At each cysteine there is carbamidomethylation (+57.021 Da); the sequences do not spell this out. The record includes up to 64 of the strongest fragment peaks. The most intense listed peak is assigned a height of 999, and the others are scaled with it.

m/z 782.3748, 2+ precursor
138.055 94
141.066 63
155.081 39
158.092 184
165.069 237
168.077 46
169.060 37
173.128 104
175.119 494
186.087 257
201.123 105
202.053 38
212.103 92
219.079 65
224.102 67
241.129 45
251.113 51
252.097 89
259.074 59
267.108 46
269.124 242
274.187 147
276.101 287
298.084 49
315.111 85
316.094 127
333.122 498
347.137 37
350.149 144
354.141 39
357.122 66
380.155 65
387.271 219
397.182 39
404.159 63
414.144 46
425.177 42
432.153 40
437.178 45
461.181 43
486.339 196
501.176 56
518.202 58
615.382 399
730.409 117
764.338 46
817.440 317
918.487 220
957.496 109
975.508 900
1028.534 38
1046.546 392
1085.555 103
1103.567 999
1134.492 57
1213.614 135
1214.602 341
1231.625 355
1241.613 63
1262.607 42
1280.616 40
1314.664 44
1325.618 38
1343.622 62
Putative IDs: {"NAM[+15.9949]QGAGTSDEVLVR": 0.99}
Precursor error: -0.5 ppm; Explained intensity: 79%; Backbone bonds with an ion: 13 of 14; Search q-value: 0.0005; Protein match: Annexin (LOC118269061, A0A9R0EK42); Residues: 262-276; Observed mass: 1562.735 Da; Order not fixed by the main ion series: N1-A2
Peak annotations: 175.119: y1 | 274.187: y2 | 387.271: y3 | 486.339: y4 | 615.382: y5 | 730.409: y6 | 817.440: y7 | 918.487: y8 | 975.508: y9 | 1046.546: y10 | 1103.567: y11 | 1231.625: y12 | 186.087: b2 | 333.122: b3 | 461.181: b4 | 518.202: b5 | 957.496: y9-H2O | 1028.534: y10-H2O | 1085.555: y11-H2O | 1213.614: y12-H2O | 1214.602: y12-NH3 | 1314.664: y13-CH4SO | 168.077: b2-H2O | 169.060: b2-NH3 | 269.124: b3-CH4SO | 315.111: b3-H2O | 316.094: b3-NH3 | 397.182: b4-CH4SO | 501.176: b5-NH3 | 158.092: a2 | 219.079: AM[+15.9949] internal | 276.101: M[+15.9949]Q internal | 347.137: AM[+15.9949]Q internal | 404.159: AM[+15.9949]QG internal

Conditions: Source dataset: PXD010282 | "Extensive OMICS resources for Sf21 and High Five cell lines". Species in the dataset: Spodoptera frugiperda and Trichoplusia ni. Sample conditions: strain: Sf21; material: cells; extract: tryptic peptides, high pH reversed-phase prefractionated; method: MaxQuant Andromeda peak list, HCD FTMS. Protease used: trypsin. Processing: isotope clusters collapsed and converted to charge 1; other peaks left as measured.